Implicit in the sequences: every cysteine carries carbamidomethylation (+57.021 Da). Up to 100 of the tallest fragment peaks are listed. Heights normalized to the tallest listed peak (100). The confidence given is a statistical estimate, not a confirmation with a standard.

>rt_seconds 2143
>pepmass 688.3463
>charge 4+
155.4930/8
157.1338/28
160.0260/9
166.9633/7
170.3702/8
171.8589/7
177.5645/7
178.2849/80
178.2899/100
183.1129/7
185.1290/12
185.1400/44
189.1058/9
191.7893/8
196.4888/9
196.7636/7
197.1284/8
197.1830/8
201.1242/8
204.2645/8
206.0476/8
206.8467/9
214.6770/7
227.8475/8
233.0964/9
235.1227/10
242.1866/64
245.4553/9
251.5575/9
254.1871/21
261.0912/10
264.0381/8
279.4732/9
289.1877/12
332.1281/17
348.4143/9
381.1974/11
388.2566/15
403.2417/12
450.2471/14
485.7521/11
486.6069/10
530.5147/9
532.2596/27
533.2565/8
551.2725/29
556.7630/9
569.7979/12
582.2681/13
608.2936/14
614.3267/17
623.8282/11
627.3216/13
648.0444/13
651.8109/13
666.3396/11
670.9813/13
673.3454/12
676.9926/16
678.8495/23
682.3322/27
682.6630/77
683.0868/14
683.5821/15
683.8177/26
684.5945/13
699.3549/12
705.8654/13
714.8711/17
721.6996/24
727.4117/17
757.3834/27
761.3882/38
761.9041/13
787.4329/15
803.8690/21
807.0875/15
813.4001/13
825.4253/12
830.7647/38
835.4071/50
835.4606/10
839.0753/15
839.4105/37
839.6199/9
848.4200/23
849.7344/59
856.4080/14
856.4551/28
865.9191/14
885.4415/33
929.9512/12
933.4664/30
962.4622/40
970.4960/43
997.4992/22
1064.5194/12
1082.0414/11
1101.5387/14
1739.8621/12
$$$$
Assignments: no assignments
Peptide matches: unknown

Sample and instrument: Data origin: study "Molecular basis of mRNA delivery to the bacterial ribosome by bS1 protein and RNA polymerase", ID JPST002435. The analysed material came from Escherichia coli. Sample conditions: fraction: peptide SEC fraction 8. The digestion used trypsin. The spectra come from Orbitrap Fusion Lumos, and fragmentation was by HCD.